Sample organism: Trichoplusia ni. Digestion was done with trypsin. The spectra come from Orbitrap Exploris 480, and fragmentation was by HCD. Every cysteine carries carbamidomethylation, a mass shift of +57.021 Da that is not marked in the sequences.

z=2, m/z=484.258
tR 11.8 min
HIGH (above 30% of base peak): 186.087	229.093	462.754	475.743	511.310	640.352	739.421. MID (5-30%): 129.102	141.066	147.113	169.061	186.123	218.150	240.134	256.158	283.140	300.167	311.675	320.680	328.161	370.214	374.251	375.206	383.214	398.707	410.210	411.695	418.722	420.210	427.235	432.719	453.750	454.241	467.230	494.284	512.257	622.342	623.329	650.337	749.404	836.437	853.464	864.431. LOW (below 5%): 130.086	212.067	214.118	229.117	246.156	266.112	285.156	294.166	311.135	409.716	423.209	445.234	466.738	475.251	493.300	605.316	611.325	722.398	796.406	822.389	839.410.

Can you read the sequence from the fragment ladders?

Precursor neutral mass is 966.501 Da (m/z 484.258, charge state 2+).

y ions, from the C-terminus, starting at water plus a proton (19.018):
y1 147.113: +128.095 = K
y2 218.150: +71.037 = A
y3 374.251: +156.101 = R
y4 511.310: +137.059 = H
y5 640.352: +129.042 = E
y6 739.421: +99.069 = V
y7 853.464: +114.043 = N
From the final y ion to the full peptide (MH+): 114.04 = possibly N, or G + G

b fragments, read from the N-terminus, starting with one proton (1.007):
b2 229.093: +228.086 = possibly M + P, or N + N
b3 328.161: +99.068 = V

Sequence with mass gaps: {114.04}NVEHRAK.

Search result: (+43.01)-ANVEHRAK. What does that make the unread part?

114.04 = (+43.01)-A (calculated 114.043)
Its calculated mass is 966.500 Da, and the precursor gives 966.501.

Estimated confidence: 85%
Labelled peaks:
  129.102 y1-H2O
  130.086 y1-NH3
  147.113 y1
  186.123 int. NV-CO
  212.067 b2-NH3
  214.118 int. NV
  218.150 y2
  229.093 b2
  229.117 int. VE
  256.158 y4^2+
  294.166 int. HR
  300.167 a3
  311.135 b3-NH3
  311.675 y5-H2O^2+
  320.680 y5^2+
  328.161 b3
  370.214 y6^2+
  374.251 y3
  418.722 y7-NH3^2+
  423.209 int. EHR
  427.235 y7^2+
  475.251 prec-H2O^2+
  475.743 prec-NH3^2+
  493.300 y4-H2O
  494.284 y4-NH3
  511.310 y4
  622.342 y5-H2O
  623.329 y5-NH3
  640.352 y5
  722.398 y6-NH3
  739.421 y6
  836.437 y7-NH3
  853.464 y7